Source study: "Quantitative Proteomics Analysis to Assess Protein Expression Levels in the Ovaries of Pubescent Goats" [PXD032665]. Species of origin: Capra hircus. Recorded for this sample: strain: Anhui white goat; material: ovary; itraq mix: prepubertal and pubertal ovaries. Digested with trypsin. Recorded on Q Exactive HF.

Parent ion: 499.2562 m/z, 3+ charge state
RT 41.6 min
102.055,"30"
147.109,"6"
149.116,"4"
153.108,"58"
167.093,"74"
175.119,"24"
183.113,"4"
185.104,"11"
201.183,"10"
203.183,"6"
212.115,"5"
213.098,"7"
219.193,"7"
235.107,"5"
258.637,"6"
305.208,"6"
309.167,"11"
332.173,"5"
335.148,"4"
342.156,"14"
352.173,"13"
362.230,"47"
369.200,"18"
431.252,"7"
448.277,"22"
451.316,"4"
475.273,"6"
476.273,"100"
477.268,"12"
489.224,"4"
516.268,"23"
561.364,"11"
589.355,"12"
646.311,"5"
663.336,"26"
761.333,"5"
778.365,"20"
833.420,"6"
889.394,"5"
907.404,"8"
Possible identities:
#1 [iTRAQ8plex]-GNLEDFFH[Carbamidomethyl]R (prob. 0.90)
Modified residues: an iTRAQ 8-plex tag on the N-terminus and carbamidomethylation on H8; Formula: C60[13C]7H98N19[15N]O19; Calculated mass: 1494.7522 Da; Mass error: -3.6 ppm; Explained intensity: 64%; Cleavages seen: 8 of 8; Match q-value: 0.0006; Measured neutral mass: 1494.747 Da; Residues the ladder does not order: none
Peaks accounted for: 102.055 -> imm E, 175.119 -> y1, 185.104 -> y2++, 258.637 -> y3++, 332.173 -> y4++, 342.156 -> int FH[Carbamidomethyl], 352.173 -> y2-NH3, 362.230 -> b1, 369.200 -> y2, 448.277 -> a2, 476.273 -> b2, 489.224 -> int FFH[Carbamidomethyl], 516.268 -> y3, 561.364 -> a3, 589.355 -> b3, 646.311 -> y4-NH3, 663.336 -> y4, 761.333 -> y5-NH3, 778.365 -> y5, 833.420 -> b5, 889.394 -> y6-H2O, 907.404 -> y6